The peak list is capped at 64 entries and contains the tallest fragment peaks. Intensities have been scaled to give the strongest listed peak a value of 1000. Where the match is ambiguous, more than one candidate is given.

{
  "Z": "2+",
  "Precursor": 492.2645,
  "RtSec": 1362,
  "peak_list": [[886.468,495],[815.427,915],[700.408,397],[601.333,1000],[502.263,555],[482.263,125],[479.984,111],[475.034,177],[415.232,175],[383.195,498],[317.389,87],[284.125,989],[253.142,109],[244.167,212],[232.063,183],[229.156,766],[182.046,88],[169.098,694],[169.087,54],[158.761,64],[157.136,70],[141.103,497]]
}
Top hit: PADVVSGNPK (0.99)
Modifications: none
Precursor mass error: +6.2 ppm
Matched intensity: 79%
Backbone bonds with an ion: 7 of 9
Neutral mass: 982.514 Da
Residues the ladder does not order: G7-N8, P9-K10
Identified fragments: 244.167 -> y2, 415.232 -> y4, 502.263 -> y5, 601.333 -> y6, 700.408 -> y7, 815.427 -> y8, 886.468 -> y9, 169.098 -> b2, 284.125 -> b3, 383.195 -> b4, 482.263 -> b5, 141.103 -> a2

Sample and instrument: Biological source: Homo sapiens. The spectra were recorded with HCD fragmentation.